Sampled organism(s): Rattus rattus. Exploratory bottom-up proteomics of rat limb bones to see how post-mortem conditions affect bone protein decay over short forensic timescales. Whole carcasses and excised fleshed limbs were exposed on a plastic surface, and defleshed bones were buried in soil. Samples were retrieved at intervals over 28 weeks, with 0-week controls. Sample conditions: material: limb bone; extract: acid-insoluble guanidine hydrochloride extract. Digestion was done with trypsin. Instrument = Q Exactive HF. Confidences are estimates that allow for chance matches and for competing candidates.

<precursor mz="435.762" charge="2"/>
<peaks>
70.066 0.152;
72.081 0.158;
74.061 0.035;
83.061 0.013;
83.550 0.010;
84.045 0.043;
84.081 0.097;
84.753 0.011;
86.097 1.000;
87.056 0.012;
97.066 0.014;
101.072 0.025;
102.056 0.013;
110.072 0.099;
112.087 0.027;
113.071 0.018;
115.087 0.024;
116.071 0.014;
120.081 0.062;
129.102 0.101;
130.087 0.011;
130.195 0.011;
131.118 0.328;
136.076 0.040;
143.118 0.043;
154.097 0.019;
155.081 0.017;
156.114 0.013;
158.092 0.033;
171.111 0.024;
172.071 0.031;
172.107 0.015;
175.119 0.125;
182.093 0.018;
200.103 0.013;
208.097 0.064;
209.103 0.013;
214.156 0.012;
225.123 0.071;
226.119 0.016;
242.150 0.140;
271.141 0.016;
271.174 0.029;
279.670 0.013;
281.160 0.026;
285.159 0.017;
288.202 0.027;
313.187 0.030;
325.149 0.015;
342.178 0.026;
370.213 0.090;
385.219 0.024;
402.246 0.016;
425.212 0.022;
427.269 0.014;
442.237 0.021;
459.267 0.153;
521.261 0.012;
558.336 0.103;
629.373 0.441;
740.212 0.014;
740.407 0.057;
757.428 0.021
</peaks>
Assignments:
72.081  V immonium
84.045  Q-NH3 immonium
86.097  L/I immonium
87.056  N immonium
101.072  Q immonium
112.087  R-NH3 immonium
143.118  internal AV-CO
158.092  y1-NH3
171.111  internal AV
172.071  internal GN
172.107  internal QA-CO
175.119  y1
200.103  internal QA
214.156  a2
225.123  b2-NH3
242.150  b2
271.141  internal VGN
271.174  y2-NH3
279.670  y5^2
288.202  y2
313.187  b3
342.178  internal AVGN
385.219  y3-NH3
402.246  y3
442.237  y4-NH3
459.267  y4
558.336  y5
629.373  y6
740.407  y7-NH3
757.428  y7
Candidates:
1. LQAVGNIR 99%
Mods: none
Chemical formula: C37H67N13O11
Cleavages seen: 7 of 7
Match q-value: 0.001
Measured neutral mass: 869.509 Da
Specificity: one end was not made by the enzyme
Order not shown by the fragments: none